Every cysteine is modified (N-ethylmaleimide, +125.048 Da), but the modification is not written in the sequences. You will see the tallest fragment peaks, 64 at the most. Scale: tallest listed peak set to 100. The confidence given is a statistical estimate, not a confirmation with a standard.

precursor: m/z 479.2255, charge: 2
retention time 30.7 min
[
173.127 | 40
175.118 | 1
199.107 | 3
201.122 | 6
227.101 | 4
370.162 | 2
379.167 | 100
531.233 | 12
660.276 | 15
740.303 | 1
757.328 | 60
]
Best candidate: SIPECQR
Probability correct: 98%
Mods: only the fixed ones
Chemical formula: C39H64N12O14S
Calculated mass: 956.4386 Da
Matched intensity: 100%
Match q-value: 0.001
Precursor neutral mass: 956.436 Da
Order not fixed by the main ion series: S1-I2, C5-Q6
Explained peaks: y5^2 = 379.167; y5 = 757.328; a2 = 173.127; y4 = 660.276; y3 = 531.233; b2 = 201.122; internal PE = 227.101; internal PE-CO = 199.107; y5-H2O^2 = 370.162; y5-NH3 = 740.303; y1 = 175.118

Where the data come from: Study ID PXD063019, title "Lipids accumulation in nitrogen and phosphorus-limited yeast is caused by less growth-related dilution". Species listed for the study: Yarrowia lipolytica and Rhodotorula toruloides. Recorded for this sample: strain: IFO0880; material: cells; method: label-free data-dependent acquisition, Orbitrap Fusion Lumos. Proteolysis: trypsin. Fragmentation: HCD.